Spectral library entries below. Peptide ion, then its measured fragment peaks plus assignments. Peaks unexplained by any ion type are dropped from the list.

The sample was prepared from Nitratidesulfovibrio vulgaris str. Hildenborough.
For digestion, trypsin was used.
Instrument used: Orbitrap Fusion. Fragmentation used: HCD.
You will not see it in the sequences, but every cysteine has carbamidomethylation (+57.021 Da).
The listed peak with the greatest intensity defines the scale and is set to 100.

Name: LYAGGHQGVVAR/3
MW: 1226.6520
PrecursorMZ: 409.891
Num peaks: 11
110.072 41 imm(H)
136.076 100 imm(Y)
175.120 44 y1
249.161 27 a2
323.146 12 internal GHQ
345.226 15 y3
383.722 16 y7 2+
476.262 15 y10 2+
501.317 68 y5
629.377 58 y6
766.433 10 y7
Match probability: 99%